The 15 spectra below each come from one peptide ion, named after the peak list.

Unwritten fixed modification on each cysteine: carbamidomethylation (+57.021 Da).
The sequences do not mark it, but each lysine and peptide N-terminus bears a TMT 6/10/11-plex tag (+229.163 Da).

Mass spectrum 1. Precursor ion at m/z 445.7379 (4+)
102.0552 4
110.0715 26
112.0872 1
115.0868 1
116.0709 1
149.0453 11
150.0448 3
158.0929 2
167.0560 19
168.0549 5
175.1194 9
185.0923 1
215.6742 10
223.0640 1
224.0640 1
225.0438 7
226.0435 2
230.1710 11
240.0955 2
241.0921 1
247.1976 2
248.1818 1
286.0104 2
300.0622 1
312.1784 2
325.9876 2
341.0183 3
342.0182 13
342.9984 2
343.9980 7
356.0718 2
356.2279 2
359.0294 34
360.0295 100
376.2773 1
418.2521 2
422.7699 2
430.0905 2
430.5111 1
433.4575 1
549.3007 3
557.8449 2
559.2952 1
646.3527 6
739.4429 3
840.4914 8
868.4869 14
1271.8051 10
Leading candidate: RGAPGAEHEPSLSSR, probable
Chemical formula: C71[13C]4H123N24[15N]O25
Peak assignments: 102.0552 (imm E); 110.0715 (imm H); 112.0872 (imm R-17); 158.0929 (y1-17); 175.1194 (y1); 230.1710 (intact tag); 549.3007 (y5); 646.3527 (y6); 739.4429 (b6); 840.4914 (a7); 868.4869 (b7)

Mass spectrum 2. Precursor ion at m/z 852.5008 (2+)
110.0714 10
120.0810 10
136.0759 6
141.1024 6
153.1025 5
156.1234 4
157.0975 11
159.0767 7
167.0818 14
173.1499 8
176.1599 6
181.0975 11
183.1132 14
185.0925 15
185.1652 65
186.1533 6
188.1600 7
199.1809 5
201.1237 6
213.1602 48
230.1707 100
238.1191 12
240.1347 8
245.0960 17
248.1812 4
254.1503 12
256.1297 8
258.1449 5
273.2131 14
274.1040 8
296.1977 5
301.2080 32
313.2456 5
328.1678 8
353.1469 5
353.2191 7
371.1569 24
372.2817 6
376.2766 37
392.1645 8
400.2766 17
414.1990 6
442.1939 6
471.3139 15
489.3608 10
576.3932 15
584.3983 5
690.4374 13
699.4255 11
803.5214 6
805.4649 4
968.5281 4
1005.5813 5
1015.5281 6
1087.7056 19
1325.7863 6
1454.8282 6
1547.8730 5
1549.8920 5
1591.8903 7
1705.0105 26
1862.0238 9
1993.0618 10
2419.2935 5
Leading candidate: AVALDSDNISLK, secure
Chemical formula: C69[13C]8H132N16[15N]2O24
Peak assignments: 230.1707 (intact tag); 273.2131 (a1); 301.2080 (b1); 372.2817 (a2); 376.2766 (y1); 400.2766 (b2); 471.3139 (b3); 489.3608 (y2); 576.3932 (y3); 584.3983 (b4); 699.4255 (b5); 803.5214 (y5); 1005.5813 (y7); 1015.5281 (b8)

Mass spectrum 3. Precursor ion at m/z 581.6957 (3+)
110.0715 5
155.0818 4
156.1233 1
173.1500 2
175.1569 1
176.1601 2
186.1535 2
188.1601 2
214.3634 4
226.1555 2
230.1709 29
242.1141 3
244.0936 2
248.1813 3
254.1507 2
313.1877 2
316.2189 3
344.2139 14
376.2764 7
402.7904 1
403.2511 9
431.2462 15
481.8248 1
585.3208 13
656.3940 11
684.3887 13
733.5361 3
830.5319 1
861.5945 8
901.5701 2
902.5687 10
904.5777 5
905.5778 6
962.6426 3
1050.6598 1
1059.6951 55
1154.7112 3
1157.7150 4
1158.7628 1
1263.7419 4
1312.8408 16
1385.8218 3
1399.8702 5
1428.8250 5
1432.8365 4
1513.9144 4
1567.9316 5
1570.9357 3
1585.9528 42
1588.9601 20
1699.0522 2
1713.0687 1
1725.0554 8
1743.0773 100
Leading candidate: NSPGVPTGAKK, secure
Chemical formula: C69[13C]12H138N17[15N]3O21
Peak assignments: 230.1709 (intact tag); 242.1141 (SPG internal); 254.1507 (PGV internal); 316.2189 (a1); 344.2139 (b1); 376.2764 (y1); 402.7904 (y3^2); 403.2511 (a2); 431.2462 (b2); 481.8248 (y5^2); 585.3208 (b4); 656.3940 (a5); 684.3887 (b5); 733.5361 (y2); 861.5945 (y4); 962.6426 (y5); 1059.6951 (y6); 1158.7628 (y7); 1312.8408 (y9); 1399.8702 (y10); 1743.0773 (parent)

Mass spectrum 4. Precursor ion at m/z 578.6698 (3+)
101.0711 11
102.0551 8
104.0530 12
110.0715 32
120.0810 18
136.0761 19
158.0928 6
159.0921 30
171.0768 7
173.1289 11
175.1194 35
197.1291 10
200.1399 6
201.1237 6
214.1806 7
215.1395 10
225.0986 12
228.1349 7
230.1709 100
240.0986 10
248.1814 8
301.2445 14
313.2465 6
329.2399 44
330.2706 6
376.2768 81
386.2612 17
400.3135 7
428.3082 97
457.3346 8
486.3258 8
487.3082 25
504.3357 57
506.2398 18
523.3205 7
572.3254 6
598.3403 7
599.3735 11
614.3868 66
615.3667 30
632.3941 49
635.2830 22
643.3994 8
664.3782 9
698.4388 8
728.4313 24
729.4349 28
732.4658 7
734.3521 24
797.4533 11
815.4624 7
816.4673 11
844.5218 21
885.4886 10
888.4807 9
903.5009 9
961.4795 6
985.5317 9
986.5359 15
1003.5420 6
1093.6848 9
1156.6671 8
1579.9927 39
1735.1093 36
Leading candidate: VVWNSSTVQQK, secure
Chemical formula: C72[13C]8H130N18[15N]2O22
Peak assignments: 101.0711 (imm Q); 159.0921 (imm W); 173.1289 (TV-28 internal); 200.1399 (VQ-28 internal); 201.1237 (TV internal); 228.1349 (VQ internal); 230.1709 (intact tag); 301.2445 (a1); 329.2399 (b1); 376.2768 (y1); 400.3135 (a2); 428.3082 (b2); 486.3258 (y2-18); 487.3082 (y2-17); 504.3357 (y2); 614.3868 (b3); 615.3667 (y3-17); 632.3941 (y3); 728.4313 (b4); 797.4533 (b5-18); 815.4624 (b5); 985.5317 (b7-18); 1003.5420 (b7)

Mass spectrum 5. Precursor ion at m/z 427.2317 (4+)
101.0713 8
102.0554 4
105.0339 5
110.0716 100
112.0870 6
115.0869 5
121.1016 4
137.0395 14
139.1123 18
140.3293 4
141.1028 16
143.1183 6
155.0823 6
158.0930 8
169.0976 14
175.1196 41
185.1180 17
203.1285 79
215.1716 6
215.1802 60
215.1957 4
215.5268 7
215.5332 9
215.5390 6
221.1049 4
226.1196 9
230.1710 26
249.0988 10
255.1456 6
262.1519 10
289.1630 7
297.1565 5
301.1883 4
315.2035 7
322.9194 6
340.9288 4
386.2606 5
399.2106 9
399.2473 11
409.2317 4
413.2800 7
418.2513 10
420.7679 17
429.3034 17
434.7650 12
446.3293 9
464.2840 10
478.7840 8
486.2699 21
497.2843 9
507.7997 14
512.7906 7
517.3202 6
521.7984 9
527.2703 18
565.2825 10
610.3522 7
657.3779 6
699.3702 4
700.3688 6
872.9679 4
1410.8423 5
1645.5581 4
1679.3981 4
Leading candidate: RGPSLGASSHQHSR, secure
Chemical formula: C67[13C]4H117N26[15N]O22
Peak assignments: 101.0713 (imm Q); 110.0716 (imm H); 112.0870 (imm R-17); 158.0930 (y1-17); 175.1196 (y1); 230.1710 (intact tag); 262.1519 (y2); 399.2106 (y3); 399.2473 (b6^2); 434.7650 (b7^2); 512.7906 (b9-18^2); 521.7984 (b9^2); 527.2703 (y4); 610.3522 (b4-17)

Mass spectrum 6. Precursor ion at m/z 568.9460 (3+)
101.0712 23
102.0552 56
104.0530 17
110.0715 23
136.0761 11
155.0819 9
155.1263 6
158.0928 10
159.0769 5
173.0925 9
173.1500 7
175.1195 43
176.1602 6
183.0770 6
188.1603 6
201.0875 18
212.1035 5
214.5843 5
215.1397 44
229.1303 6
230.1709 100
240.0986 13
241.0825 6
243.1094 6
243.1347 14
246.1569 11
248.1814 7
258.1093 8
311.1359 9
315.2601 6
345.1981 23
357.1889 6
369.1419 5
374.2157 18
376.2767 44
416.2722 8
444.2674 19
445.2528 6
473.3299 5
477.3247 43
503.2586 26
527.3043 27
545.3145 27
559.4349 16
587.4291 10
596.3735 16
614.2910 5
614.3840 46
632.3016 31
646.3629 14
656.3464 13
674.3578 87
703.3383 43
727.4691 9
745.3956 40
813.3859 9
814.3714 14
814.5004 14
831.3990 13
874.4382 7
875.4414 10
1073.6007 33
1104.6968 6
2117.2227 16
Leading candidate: DVTEAEQAEEQAR, secure
Chemical formula: C66[13C]4H114N19[15N]O29
Peak assignments: 101.0712 (imm Q); 102.0552 (imm E); 158.0928 (y1-17); 173.0925 (EA-28 internal); 175.1195 (y1); 183.0770 (EA-18 internal); 201.0875 (EA internal); 229.1303 (y2-17); 230.1709 (intact tag); 240.0986 (EQ-18 internal); 246.1569 (y2); 258.1093 (EQ internal); 345.1981 (b1); 357.1889 (y3-17); 374.2157 (y3); 416.2722 (a2); 444.2674 (b2); 503.2586 (y4); 527.3043 (b3-18); 545.3145 (b3); 614.2910 (y5-18); 632.3016 (y5); 646.3629 (a4); 656.3464 (b4-18); 674.3578 (b4); 703.3383 (y6); 745.3956 (b5); 813.3859 (y7-18); 814.3714 (y7-17); 831.3990 (y7); 874.4382 (b6)

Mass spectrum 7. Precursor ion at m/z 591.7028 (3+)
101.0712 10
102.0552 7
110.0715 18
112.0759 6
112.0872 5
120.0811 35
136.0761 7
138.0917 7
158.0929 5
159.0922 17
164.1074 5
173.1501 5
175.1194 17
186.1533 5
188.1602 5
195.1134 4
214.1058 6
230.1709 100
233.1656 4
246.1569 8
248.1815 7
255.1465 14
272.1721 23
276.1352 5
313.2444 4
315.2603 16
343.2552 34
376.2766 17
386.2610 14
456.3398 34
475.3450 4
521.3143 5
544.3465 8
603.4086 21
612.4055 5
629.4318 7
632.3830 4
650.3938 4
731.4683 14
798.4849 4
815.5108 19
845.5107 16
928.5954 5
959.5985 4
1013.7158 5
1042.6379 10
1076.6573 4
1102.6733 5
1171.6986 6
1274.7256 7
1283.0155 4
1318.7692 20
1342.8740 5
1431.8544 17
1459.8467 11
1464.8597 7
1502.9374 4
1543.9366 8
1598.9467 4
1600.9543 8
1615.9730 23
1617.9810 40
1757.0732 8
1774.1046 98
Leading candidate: LLFQNLWKPR, secure
Chemical formula: C80[13C]8H139N19[15N]2O17
Peak assignments: 101.0712 (imm Q); 112.0872 (imm R-17); 120.0811 (imm F); 158.0929 (y1-17); 159.0922 (imm W); 175.1194 (y1); 230.1709 (intact tag); 255.1465 (y2-17); 272.1721 (y2); 315.2603 (a1); 343.2552 (b1); 456.3398 (b2); 603.4086 (b3); 612.4055 (y3-17); 629.4318 (y3); 731.4683 (b4); 798.4849 (y4-17); 815.5108 (y4); 845.5107 (b5); 928.5954 (y5); 1042.6379 (y6)

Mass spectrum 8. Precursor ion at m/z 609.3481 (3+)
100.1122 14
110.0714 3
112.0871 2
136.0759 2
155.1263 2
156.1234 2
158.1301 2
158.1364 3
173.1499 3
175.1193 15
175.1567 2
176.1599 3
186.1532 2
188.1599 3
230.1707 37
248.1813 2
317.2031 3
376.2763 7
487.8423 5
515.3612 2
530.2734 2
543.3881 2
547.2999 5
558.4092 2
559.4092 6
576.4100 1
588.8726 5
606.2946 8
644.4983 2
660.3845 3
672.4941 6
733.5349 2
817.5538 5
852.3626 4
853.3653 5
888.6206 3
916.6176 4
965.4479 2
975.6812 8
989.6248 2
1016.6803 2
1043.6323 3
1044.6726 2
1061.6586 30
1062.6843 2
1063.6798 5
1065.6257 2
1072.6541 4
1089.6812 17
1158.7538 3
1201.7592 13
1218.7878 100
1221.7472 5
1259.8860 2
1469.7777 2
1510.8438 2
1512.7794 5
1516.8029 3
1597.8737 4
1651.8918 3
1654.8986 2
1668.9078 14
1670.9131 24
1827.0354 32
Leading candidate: SSSDMDLQKK, probable
Chemical formula: C69[13C]12H139N16[15N]3O25S
Peak assignments: 230.1707 (intact tag); 317.2031 (b1); 376.2763 (y1); 487.8423 (y4^2); 606.2946 (b4); 733.5349 (y2); 852.3626 (b6); 965.4479 (b7)

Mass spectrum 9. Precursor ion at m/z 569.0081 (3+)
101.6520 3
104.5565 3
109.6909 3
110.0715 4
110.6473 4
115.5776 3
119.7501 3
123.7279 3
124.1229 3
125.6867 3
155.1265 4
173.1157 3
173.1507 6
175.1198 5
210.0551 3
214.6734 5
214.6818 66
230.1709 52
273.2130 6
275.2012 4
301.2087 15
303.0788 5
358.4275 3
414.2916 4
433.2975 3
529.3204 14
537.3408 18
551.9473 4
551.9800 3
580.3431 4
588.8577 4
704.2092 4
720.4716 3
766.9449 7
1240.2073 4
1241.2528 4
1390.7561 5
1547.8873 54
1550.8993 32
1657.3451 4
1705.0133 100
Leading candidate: AIDQEEKGK, probable
Chemical formula: C66[13C]12H132N15[15N]3O23
Peak assignments: 230.1709 (intact tag); 273.2130 (a1); 301.2087 (b1); 414.2916 (b2); 433.2975 (y2); 529.3204 (b3); 580.3431 (y6-17^2); 588.8577 (y6^2); 1705.0133 (parent)

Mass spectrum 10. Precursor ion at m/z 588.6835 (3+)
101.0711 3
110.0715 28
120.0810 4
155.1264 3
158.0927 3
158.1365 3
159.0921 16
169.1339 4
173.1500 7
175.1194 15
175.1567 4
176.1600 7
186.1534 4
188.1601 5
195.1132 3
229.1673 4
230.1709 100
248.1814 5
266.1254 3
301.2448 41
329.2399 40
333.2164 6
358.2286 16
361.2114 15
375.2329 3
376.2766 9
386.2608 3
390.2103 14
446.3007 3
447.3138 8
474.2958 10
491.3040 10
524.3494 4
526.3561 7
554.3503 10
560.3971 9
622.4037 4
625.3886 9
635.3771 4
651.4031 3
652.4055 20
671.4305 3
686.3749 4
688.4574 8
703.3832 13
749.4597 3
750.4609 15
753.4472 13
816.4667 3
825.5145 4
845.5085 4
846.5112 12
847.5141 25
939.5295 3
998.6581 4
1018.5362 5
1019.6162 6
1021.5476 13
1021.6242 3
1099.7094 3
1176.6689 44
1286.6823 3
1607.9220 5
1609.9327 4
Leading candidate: QPVAQWHQLKA, secure
Chemical formula: C76[13C]8H132N20[15N]2O19
Peak assignments: 101.0711 (imm Q); 110.0715 (imm H); 159.0921 (imm W); 230.1709 (intact tag); 358.2286 (b1); 447.3138 (y2); 526.3561 (a3); 554.3503 (b3); 560.3971 (y3); 625.3886 (b4); 671.4305 (y4-17); 688.4574 (y4); 753.4472 (b5); 825.5145 (y5); 939.5295 (b6)

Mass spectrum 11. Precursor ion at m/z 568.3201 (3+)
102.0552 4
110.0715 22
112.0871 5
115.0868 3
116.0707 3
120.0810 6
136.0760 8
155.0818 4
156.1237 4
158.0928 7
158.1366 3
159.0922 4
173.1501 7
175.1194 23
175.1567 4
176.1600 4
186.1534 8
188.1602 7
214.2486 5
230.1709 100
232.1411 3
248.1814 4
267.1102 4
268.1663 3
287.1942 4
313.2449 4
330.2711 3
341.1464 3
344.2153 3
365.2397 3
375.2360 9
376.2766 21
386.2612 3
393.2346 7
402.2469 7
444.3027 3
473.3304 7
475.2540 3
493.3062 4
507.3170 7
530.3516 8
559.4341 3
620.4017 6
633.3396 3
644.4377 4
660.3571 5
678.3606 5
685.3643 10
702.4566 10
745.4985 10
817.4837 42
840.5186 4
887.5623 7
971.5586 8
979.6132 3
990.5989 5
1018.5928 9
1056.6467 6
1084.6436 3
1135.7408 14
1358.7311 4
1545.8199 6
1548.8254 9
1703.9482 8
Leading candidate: GMGWKPGEGIGR, probable
Chemical formula: C70[13C]8H125N19[15N]2O19S
Peak assignments: 102.0552 (imm E); 112.0871 (imm R-17); 158.0928 (y1-17); 159.0922 (imm W); 175.1194 (y1); 230.1709 (intact tag); 232.1411 (y2); 287.1942 (b1); 402.2469 (y4); 475.2540 (b3); 685.3643 (y7); 990.5989 (a5); 1018.5928 (b5); 1358.7311 (b9)

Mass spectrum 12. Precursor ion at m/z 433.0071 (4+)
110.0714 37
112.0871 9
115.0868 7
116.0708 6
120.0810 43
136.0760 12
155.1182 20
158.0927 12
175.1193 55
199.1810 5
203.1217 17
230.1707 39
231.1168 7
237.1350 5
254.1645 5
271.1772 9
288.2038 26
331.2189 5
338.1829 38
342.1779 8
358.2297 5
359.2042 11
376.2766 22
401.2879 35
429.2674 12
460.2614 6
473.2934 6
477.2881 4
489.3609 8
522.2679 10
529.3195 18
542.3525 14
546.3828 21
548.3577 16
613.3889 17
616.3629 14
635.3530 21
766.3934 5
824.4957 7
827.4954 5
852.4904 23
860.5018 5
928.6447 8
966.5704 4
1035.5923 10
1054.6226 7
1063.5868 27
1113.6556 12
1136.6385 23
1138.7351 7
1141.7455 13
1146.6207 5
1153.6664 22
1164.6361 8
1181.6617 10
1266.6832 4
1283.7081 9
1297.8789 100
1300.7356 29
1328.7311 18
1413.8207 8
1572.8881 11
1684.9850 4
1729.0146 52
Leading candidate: TERPRPNTFIIR, secure
Chemical formula: C74[13C]4H130N23[15N]O20
Peak assignments: 112.0871 (imm R-17); 120.0810 (imm F); 158.0927 (y1-17); 175.1193 (y1); 230.1707 (intact tag); 271.1772 (y2-17); 288.2038 (y2); 331.2189 (b1); 401.2879 (y3); 460.2614 (b2); 548.3577 (y4); 616.3629 (b3); 852.4904 (b5-17); 860.5018 (y7); 966.5704 (b6); 1063.5868 (b7-17); 1113.6556 (y9); 1153.6664 (a8); 1164.6361 (b8-17); 1181.6617 (b8); 1300.7356 (a9); 1328.7311 (b9); 1729.0146 (parent)

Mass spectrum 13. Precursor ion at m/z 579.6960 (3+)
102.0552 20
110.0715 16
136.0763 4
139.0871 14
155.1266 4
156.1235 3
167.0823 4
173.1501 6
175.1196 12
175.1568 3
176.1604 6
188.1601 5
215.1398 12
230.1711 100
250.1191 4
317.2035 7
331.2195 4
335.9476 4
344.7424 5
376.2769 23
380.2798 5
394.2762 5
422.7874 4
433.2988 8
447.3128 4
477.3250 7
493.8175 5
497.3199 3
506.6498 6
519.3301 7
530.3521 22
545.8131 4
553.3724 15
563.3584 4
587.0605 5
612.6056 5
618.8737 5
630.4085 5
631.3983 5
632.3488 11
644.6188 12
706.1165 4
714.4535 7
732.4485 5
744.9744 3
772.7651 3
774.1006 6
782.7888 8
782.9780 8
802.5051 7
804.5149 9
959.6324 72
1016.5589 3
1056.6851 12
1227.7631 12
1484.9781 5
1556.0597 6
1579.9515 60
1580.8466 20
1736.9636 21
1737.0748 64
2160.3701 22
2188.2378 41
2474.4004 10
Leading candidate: SVTDVTTKAK, probable
Chemical formula: C68[13C]12H140N15[15N]3O23
Peak assignments: 230.1711 (intact tag); 317.2035 (b1); 376.2769 (y1); 394.2762 (y3-17^2); 447.3128 (y2); 553.3724 (y6^2); 632.3488 (b4); 1737.0748 (parent)

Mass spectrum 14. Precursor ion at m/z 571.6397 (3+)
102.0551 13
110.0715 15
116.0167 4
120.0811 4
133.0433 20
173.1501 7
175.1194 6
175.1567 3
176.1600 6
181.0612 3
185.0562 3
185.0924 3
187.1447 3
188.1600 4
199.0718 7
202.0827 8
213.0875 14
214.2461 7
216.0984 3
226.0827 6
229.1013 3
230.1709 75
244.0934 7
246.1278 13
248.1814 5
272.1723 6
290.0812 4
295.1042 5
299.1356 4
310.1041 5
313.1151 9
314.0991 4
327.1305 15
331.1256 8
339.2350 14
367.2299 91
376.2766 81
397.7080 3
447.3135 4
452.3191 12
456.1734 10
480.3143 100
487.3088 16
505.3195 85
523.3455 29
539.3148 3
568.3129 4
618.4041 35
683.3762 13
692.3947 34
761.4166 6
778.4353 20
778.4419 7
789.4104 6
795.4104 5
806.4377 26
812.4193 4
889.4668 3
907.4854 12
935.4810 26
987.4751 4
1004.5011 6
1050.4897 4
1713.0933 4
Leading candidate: HLPDNECIEK, secure
Chemical formula: C68[13C]8H123N17[15N]2O23S
Peak assignments: 102.0551 (imm E); 110.0715 (imm H); 133.0433 (imm C(cam)); 185.0924 (PD-28 internal); 213.0875 (PD internal); 216.0984 (NE-28 internal); 226.0827 (NE-18 internal); 230.1709 (intact tag); 244.0934 (NE internal); 290.0812 (EC internal); 327.1305 (PDN internal); 339.2350 (a1); 367.2299 (b1); 376.2766 (y1); 452.3191 (a2); 456.1734 (PDNE internal); 480.3143 (b2); 487.3088 (y2-18); 505.3195 (y2); 618.4041 (y3); 692.3947 (b4); 778.4353 (y4); 778.4419 (a5); 789.4104 (b5-17); 806.4377 (b5); 889.4668 (y5-18); 907.4854 (y5); 935.4810 (b6); 1004.5011 (y6-17)

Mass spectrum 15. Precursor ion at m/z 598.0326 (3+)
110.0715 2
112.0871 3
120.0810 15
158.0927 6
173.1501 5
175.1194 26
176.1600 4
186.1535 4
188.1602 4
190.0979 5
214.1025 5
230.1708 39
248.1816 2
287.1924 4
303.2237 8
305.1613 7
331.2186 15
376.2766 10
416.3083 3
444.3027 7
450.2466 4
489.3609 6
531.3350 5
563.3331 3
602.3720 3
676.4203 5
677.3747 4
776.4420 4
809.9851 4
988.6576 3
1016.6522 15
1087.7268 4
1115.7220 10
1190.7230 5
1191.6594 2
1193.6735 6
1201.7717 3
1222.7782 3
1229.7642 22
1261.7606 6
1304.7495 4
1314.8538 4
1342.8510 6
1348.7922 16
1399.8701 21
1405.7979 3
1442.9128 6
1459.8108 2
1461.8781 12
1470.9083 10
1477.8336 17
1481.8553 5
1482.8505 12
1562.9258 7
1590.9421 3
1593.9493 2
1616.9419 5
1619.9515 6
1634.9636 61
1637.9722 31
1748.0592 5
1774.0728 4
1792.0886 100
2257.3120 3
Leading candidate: TISAGKVNLGAFR, secure
Chemical formula: C75[13C]8H140N20[15N]2O21
Peak assignments: 112.0871 (imm R-17); 120.0810 (imm F); 158.0927 (y1-17); 175.1194 (y1); 230.1708 (intact tag); 303.2237 (a1); 305.1613 (y2-17); 331.2186 (b1); 416.3083 (a2); 444.3027 (b2); 450.2466 (y4); 531.3350 (b3); 563.3331 (y5); 602.3720 (b4); 677.3747 (y6); 776.4420 (y7); 988.6576 (a6); 1016.6522 (b6); 1087.7268 (a7); 1115.7220 (b7); 1190.7230 (y9); 1201.7717 (a8); 1229.7642 (b8); 1261.7606 (y10); 1314.8538 (a9); 1342.8510 (b9); 1348.7922 (y11); 1399.8701 (b10); 1442.9128 (a11); 1461.8781 (y12); 1470.9083 (b11); 1792.0886 (parent)

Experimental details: Sampled organism(s): Homo sapiens. Human iPSC-derived alveolar epithelial type 2 cells (iAEC2s) engineered with a doxycycline-inducible oncogenic KRAS G12D cassette were used to model the earliest events of lung adenocarcinoma initiation. Dox-exposed and vehicle-exposed cells were compared by TMT-labelled deep proteomics and phosphoproteomics; all eight samples were pooled in one TMT set, so every run holds both conditions. Proteolysis was carried out with trypsin. Note that the instrument was Q Exactive HF-X. The peak lists were processed by MaxQuant, which moves fragments of known charge to their 1+ m/z.